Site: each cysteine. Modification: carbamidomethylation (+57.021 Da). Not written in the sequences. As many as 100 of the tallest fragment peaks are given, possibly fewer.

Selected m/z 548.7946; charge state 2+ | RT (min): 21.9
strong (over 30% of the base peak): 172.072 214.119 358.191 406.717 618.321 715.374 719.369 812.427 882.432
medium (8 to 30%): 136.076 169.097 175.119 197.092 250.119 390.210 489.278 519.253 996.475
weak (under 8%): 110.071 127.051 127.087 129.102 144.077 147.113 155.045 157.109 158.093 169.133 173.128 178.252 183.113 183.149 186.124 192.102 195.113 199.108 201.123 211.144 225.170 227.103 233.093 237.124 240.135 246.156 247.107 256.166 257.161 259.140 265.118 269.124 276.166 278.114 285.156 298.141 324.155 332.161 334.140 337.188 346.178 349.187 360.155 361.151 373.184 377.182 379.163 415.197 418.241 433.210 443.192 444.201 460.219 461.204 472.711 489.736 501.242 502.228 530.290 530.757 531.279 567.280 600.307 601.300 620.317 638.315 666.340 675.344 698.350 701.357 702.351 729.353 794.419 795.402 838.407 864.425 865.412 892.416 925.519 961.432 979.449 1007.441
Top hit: GNLPPEATAAR
How sure: probable
Calculated mass: 1095.5673 Da
Precursor error: +6.7 ppm
Bonds covered: 8 of 10
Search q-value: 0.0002
Neutral mass: 1095.575 Da
Stretches of unproven order: G1-N2, T8-A9
Ions assigned: 144.08 = a2, 155.05 = b2-NH3, 157.11 = y1-H2O, 158.09 = y1-NH3, 172.07 = b2, 175.12 = y1, 183.15 = LP-CO internal, 195.11 = PP internal, 199.11 = PE-CO internal, 211.14 = LP internal, 227.10 = PE internal, 246.16 = y2, 257.16 = a3, 285.16 = b3, 298.14 = PEA internal, 324.16 = PPE internal, 349.19 = y7-H2O^2+, 358.19 = y7^2+, 406.72 = y8^2+, 418.24 = y4, 489.28 = y5, 567.28 = PPEATA internal, 600.31 = y6-H2O, 601.30 = y6-NH3, 618.32 = y6, 698.35 = y7-NH3, 715.37 = y7, 794.42 = y8-H2O, 795.40 = y8-NH3, 812.43 = y8, 925.52 = y9
Another precursor seems to contribute: VNYTVENTR, 2+, precursor 548.28. Ions: 214.12 = b2, 276.17 = y2, 377.18 = b3, 390.21 = y3, 519.25 = y4, 719.37 = y6, 882.43 = y7, 996.48 = y8

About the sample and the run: The sample was prepared from Moorella thermoacetica ATCC 39073. The sample: strain: ATCC 39073. Digestion: trypsin. Recorded with HCD fragmentation (instrument: Orbitrap Fusion Lumos).